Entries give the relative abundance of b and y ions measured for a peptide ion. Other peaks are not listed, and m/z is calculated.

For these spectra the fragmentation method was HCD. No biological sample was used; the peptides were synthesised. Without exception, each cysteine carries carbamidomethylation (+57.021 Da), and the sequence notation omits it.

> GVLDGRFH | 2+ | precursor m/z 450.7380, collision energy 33
> 744.379 78 = y6
> 631.295 100 = y5
> 598.331 4 = b6
> 516.268 68 = y4
> 459.246 2 = y3
> 422.227 2 = y7²⁺
> 372.693 25 = y6²⁺
> 316.151 6 = y5²⁺
> 303.145 9 = y2
> 270.181 2 = b3
> 258.638 10 = y4²⁺
> 157.097 22 = b2
> 156.077 18 = y1

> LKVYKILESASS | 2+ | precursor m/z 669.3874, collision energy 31
> 1224.683 5 = y11
> 1145.693 35 = b10
> 1096.589 63 = y10
> 1074.656 17 = b9
> 997.520 46 = y9
> 987.624 24 = b8
> 858.581 28 = b7
> 834.457 22 = y8
> 745.497 30 = b6
> 632.413 18 = b5
> 616.866 12 = b11²⁺
> 612.845 22 = y11²⁺
> 593.278 10 = y6
> 573.350 20 = b10²⁺
> 537.832 12 = b9²⁺
> 504.318 30 = b4
> 480.194 10 = y5
> 351.151 6 = y4
> 341.255 49 = b3
> 264.119 8 = y3
> 242.186 97 = b2
> 193.082 100 = y2
> 106.050 14 = y1

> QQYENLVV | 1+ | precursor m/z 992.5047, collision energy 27
> 875.426 64 = b7
> 776.357 100 = b6
> 663.273 50 = b5
> 549.230 41 = b4
> 420.188 50 = b3
> 257.124 86 = b2

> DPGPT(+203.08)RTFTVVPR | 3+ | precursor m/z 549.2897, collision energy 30
> 717.391 100 = y11²⁺
> 688.880 59 = y10²⁺
> 571.356 11 = y5
> 470.309 5 = y4
> 371.240 4 = y3
> 272.172 21 = y2
> 270.108 17 = b3
> 213.087 22 = b2
> 175.119 7 = y1

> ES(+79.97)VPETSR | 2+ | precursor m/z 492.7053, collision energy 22
> 688.362 3 = y6
> 589.294 67 = y5
> 492.241 19 = y4
> 396.117 4 = b3
> 363.199 6 = y3
> 344.685 1 = y6²⁺
> 297.048 2 = b2
> 295.151 100 = y5²⁺
> 262.151 3 = y2
> 175.119 1 = y1

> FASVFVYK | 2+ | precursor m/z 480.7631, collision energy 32
> 813.451 55 = y7
> 742.413 100 = y6
> 655.381 11 = y5
> 556.313 34 = y4
> 409.245 23 = y3
> 405.213 8 = b4
> 310.176 66 = y2
> 306.145 7 = b3
> 219.113 43 = b2
> 147.113 32 = y1

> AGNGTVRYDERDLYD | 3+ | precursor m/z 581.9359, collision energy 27
> 1343.623 5 = y10
> 1244.554 100 = y9
> 1088.453 19 = y8
> 1063.480 3 = b10
> 934.438 9 = b9
> 925.390 6 = y7
> 836.882 100 = y14²⁺
> 810.363 48 = y6
> 808.371 96 = y13²⁺
> 805.882 34 = b14²⁺
> 751.350 100 = y12²⁺
> 724.350 34 = b13²⁺
> 722.839 25 = y11²⁺
> 672.315 28 = y10²⁺
> 667.808 9 = b12²⁺
> 622.781 7 = y9²⁺
> 401.178 6 = b5
> 300.130 3 = b4
> 297.108 22 = y2
> 243.109 6 = b3
> 134.045 29 = y1
> 129.066 49 = b2

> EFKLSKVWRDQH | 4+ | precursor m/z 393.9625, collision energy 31
> 840.411 10 = y6
> 741.343 18 = y5
> 584.815 8 = y9²⁺
> 555.263 5 = y4
> 528.273 17 = y8²⁺
> 484.757 9 = y7²⁺
> 481.933 1 = y11³⁺
> 473.258 4 = b11³⁺
> 432.911 4 = y10³⁺
> 430.572 2 = b10³⁺
> 420.709 45 = y6²⁺
> 399.162 2 = y3
> 390.212 12 = y9³⁺
> 371.175 32 = y5²⁺
> 352.518 7 = y8³⁺
> 323.507 2 = y7³⁺
> 284.135 4 = y2
> 280.809 2 = y6³⁺
> 278.135 1 = y4²⁺
> 156.077 100 = y1

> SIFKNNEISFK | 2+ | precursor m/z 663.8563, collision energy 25
> 1180.600 5 = b10
> 1126.589 27 = y9
> 1033.531 6 = b9
> 979.521 18 = y8
> 946.499 5 = b8
> 851.426 38 = y7
> 833.415 9 = b7
> 737.383 8 = y6
> 704.373 1 = b6
> 623.340 3 = y5
> 620.340 4 = y10²⁺
> 590.330 3 = b5
> 563.798 100 = y9²⁺
> 517.269 1 = b9²⁺
> 494.297 9 = y4
> 490.264 15 = y8²⁺
> 476.287 2 = b4
> 381.213 18 = y3
> 348.192 7 = b3
> 294.181 11 = y2
> 201.123 19 = b2
> 147.113 10 = y1

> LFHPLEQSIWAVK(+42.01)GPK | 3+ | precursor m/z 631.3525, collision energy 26
> 1421.758 1 = b12
> 1322.689 2 = b11
> 1251.652 1 = b10
> 1065.573 16 = b9
> 1027.594 4 = y9
> 952.489 29 = b8
> 940.561 6 = y8
> 865.457 8 = b7
> 827.477 100 = y7
> 816.449 1 = y14²⁺
> 747.919 2 = y13²⁺
> 737.398 7 = b6
> 661.848 3 = b11²⁺
> 641.398 42 = y6
> 626.330 7 = b10²⁺
> 608.355 2 = b5
> 570.361 21 = y5
> 533.290 2 = b9²⁺
> 476.748 11 = b8²⁺
> 471.293 11 = y4
> 470.784 2 = y8²⁺
> 433.232 6 = b7²⁺
> 414.242 20 = y7²⁺
> 398.219 6 = b3
> 369.203 1 = b6²⁺
> 321.203 2 = y6²⁺
> 301.187 16 = y3
> 244.166 2 = y2
> 147.113 1 = y1

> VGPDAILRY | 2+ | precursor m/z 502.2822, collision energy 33
> 904.489 65 = y8
> 847.467 27 = y7
> 750.414 96 = y6
> 666.382 2 = b7
> 635.388 75 = y5
> 564.350 44 = y4
> 452.748 11 = y8²⁺
> 451.266 43 = y3
> 440.214 1 = b5
> 424.237 100 = y7²⁺
> 369.177 2 = b4
> 338.182 12 = y2
> 182.081 8 = y1
> 157.097 9 = b2